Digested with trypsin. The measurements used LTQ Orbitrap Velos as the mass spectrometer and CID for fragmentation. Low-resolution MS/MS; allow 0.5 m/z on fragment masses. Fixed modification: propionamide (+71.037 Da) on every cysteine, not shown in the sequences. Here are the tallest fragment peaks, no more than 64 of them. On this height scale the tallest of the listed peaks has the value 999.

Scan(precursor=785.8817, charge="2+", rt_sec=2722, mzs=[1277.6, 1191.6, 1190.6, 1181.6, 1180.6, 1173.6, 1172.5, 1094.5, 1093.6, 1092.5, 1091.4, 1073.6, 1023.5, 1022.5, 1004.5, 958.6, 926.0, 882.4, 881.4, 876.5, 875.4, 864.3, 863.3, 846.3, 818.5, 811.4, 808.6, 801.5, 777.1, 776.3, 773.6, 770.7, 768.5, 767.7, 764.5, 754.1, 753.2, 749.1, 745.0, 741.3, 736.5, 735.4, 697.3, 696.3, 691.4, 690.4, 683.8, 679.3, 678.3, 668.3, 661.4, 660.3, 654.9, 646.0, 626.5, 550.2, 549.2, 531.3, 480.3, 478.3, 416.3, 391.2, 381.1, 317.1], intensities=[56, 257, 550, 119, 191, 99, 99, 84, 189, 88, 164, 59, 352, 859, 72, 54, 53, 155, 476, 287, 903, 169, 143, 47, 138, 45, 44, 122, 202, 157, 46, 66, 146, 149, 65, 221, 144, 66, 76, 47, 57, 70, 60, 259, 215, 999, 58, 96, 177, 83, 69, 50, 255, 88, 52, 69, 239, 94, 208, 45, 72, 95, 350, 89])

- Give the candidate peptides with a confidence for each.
  FDQSAFGQPIVSM(ox)K
Match confidence: almost certain
Other possibilities: none

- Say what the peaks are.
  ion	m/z
y3	381.1
y4	480.3
y6	690.4
y7	818.5
y8	875.4
y9	1022.5
y10	1093.6
y11	1180.6
y12++	654.9
b3	391.2
b4	478.3
b5	549.2
b6	696.3
b7	753.2
b8	881.4
b10	1091.4
b11	1190.6
b12	1277.6
y7-NH3	801.5
y9-H2O	1004.5
b5-H2O	531.3
b6-H2O	678.3
b7-H2O	735.4
b8-H2O	863.3
b8-NH3	864.3
b10-H2O	1073.6
b11-H2O	1172.5
b11-NH3	1173.6
a6	668.3
precursor-H2O++	777.1
b5 isotope	550.2
y6 isotope	691.4
b6 isotope	697.3
y8 isotope	876.5
b8 isotope	882.4
y9 isotope	1023.5
b10 isotope	1092.5
y10 isotope	1094.5
y11 isotope	1181.6
b11 isotope	1191.6

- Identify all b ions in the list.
  b3, b4, b5, b6, b7, b8, b10, b11 and b12.

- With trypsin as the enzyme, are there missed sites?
  None present.

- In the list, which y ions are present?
  y3, y4, y6, y7, y8, y9, y10, y11 and y12.

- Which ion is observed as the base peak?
  Identity of m/z 690.4: y6 - the last 6 residues (PIVSMK), charge 1+.